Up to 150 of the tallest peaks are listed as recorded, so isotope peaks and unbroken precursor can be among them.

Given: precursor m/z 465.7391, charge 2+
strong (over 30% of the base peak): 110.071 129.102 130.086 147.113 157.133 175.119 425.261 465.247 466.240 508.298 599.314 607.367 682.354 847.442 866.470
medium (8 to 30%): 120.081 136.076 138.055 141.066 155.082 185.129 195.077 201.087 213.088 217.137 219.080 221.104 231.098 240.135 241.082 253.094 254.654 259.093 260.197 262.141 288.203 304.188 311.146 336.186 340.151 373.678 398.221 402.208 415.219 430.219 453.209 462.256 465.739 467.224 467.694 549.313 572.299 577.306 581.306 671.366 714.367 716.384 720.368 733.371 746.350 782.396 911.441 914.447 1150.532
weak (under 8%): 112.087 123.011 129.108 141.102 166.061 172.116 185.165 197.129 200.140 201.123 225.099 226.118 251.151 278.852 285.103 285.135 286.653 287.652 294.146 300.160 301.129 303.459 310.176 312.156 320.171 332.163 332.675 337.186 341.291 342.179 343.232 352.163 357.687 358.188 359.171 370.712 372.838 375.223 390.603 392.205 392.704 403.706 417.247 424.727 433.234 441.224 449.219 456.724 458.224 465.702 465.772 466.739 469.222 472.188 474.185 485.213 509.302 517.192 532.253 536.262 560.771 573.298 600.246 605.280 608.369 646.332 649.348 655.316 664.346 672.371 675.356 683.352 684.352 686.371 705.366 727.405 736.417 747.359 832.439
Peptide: ALM(ox)HSLDK (confidence 0.99)
Modifications: oxidation on M3
Formula: C39H67N11O13S
Theoretical neutral mass: 929.4641 Da
Backbone bonds with an ion: 7 of 7
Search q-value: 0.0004
Order not shown by the fragments: none
Ion assignments: 147.113 y1; 262.141 y2; 375.223 y3; 462.256 y4; 599.314 y5; 300.160 y5++; 746.350 y6; 373.678 y6++; 430.219 y7++; 185.129 b2; 332.163 b3; 469.222 b4; 129.102 y1-H2O; 130.086 y1-NH3; 581.306 y5-H2O; 682.354 y6-CH4SO; 398.221 y7-CH4SO++; 720.368 b7-CH4SO; 157.133 a2; 465.739 parent++; 453.209 int(HSLD); 110.071 imm H; 683.352 y6-CH4SO isotope; 747.359 y6 isotope

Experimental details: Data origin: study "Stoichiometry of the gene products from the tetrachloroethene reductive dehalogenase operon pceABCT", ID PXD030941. Digestion enzyme: trypsin. The peptides were measured on Orbitrap Exploris 480.